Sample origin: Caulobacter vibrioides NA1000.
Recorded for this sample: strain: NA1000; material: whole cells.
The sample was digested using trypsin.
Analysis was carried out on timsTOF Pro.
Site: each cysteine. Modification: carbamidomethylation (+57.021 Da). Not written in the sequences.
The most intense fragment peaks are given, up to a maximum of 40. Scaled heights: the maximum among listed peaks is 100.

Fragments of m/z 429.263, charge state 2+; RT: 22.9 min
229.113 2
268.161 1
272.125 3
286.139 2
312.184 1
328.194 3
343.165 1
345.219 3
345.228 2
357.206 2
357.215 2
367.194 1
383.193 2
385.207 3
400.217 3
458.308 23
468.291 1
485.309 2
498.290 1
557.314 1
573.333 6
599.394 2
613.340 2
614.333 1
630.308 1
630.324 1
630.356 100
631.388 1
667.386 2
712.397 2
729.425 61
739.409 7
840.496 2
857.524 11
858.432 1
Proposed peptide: KVGDILGR
Assignment confidence: 99%
Lower-ranked matches: n/a
Modifications: none; Intensity explained: 85%; Protein: Small ribosomal subunit protein uS5 (rpsE, B8H4F1); Species: Caulobacter vibrioides; Precursor neutral mass: 856.511 Da; Order not shown by the fragments: L6-R8
Fragment assignments: b(3)-NH3 at 268.161 | internal VGD at 272.125 | internal GDI at 286.139 | y(3)-NH3 at 328.194 | y(3) at 345.228 | b(4)-NH3 at 383.193 | internal VGDI at 385.207 | b(4) at 400.217 | y(4) at 458.308 | y(5) at 573.333 | y(6) at 630.356 | y(7)-NH3 at 712.397 | y(7) at 729.425 | precursor at 857.524